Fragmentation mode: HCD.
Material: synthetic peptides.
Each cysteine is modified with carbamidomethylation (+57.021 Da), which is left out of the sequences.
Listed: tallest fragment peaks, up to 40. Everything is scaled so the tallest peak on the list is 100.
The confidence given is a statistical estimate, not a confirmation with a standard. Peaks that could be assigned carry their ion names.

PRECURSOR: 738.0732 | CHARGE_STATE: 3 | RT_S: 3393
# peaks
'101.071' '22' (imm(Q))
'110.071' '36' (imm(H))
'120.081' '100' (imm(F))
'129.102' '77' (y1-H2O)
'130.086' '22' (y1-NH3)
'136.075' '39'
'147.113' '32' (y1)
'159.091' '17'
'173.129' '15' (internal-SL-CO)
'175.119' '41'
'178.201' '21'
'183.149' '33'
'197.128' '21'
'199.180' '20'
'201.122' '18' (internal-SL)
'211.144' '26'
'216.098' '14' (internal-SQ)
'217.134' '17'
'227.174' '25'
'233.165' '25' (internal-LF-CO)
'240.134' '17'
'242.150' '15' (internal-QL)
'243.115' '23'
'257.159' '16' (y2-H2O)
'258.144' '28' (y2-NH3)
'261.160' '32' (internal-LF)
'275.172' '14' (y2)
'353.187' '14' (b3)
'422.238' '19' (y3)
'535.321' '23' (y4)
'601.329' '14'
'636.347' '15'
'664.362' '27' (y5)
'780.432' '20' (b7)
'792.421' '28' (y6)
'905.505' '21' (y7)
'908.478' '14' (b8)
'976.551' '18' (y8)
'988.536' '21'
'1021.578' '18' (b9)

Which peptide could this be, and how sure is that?
KHSLSVQQLSQALQELFQK (confidence 99%)

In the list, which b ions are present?
b3, b7, b8 and b9.